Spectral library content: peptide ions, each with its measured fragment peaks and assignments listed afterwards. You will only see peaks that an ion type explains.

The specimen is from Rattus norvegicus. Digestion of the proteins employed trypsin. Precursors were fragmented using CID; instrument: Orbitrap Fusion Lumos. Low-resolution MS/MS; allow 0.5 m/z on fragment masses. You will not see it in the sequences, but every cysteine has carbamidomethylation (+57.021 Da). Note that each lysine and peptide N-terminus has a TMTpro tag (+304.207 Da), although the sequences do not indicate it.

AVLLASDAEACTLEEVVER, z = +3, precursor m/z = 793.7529
304.24|23 (y2); 386.93|18 (b5^2+); 403.25|37 (y3);
404.23|10 (y3 13C); 475.36|9 (b2); 502.29|18 (y4);
503.34|6 (y4 13C); 587.73|23 (b9^2+); 588.40|35 (b3);
623.59|51 (b10^2+); 631.37|22 (y5); 632.34|10 (y5 13C);
701.47|17 (b4); 702.46|8 (b4 13C); 742.38|7 (y6-H2O);
754.16|7 (b12^2+); 760.41|29 (y6); 761.41|13 (y6 13C);
772.52|18 (b5); 773.51|11 (b5 13C); 810.69|14 (b13^2+);
859.57|7 (b6); 873.54|10 (y7); 939.79|42 (b15^2+);
974.59|23 (b7 or y8); 989.32|100 (b16^2+); 1038.87|88 (b17^2+);
1103.41|24 (b18^2+); 1134.57|18 (y9); 1135.55|14 (y9 13C);
1174.62|8 (b9); 1205.60|9 (y10); 1206.63|8 (y10 13C);
1245.73|8 (b10); 1246.73|6 (b10 13C)
Estimated probability: 99%